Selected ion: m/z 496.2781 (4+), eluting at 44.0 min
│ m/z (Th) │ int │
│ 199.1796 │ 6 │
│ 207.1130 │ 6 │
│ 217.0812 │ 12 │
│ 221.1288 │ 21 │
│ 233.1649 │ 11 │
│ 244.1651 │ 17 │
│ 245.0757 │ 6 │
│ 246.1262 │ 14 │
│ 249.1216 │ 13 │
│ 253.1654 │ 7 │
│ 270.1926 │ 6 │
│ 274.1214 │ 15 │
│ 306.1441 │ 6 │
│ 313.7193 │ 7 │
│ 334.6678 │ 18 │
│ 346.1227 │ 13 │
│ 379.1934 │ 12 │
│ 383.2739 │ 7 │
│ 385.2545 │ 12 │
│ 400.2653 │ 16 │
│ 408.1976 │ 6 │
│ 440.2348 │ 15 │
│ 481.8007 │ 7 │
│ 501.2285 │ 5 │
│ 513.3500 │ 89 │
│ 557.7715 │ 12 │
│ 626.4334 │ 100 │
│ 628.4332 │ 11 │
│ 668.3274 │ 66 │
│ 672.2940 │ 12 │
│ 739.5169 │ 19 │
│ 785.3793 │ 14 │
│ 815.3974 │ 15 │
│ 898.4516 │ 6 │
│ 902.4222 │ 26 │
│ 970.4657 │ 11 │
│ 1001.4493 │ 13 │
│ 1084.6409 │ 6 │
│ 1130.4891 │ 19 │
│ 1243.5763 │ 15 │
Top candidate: IC(cam)LNHFITDEIILRPK 99%
PTMs: carbamidomethylation on C2
Matched intensity: 54%
Source protein: RanBP2-type domain-containing protein (NEZAVI_LOCUS11291, A0A9P0HI04)
Location: 1822-1837
Protein's organism: Nezara viridula
Order not shown by the fragments: I1-C2, L3-F6, T8-D9, P15-K16
Ion assignments: 217.0812 is internal TD, 244.1651 is y2, 245.0757 is internal DE, 246.1262 is a2, 270.1926 is internal LR, 274.1214 is b2, 313.7193 is y5^2, 346.1227 is internal TDE, 383.2739 is internal ILR, 400.2653 is y3, 513.3500 is y4, 557.7715 is b9^2, 626.4334 is y5, 739.5169 is y6, 785.3793 is b6, 898.4516 is b7, 1084.6409 is y9, 1243.5763 is b10

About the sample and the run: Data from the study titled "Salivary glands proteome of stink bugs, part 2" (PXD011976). The sample was obtained from Nezara viridula. Salivary gland proteomes of two phytophagous stink bugs, the invasive brown marmorated stink bug and the native southern green stink bug, were characterised by LC-MS/MS to compare salivary protein functions relevant to plant-insect interactions. This part of the dataset holds the southern green stink bug sample. Recorded for this sample: material: salivary glands; sex and stage: mature female; extract: soluble protein extract, trypsin digest. Proteolysis was carried out with trypsin. Spectra were acquired on Q Exactive Plus.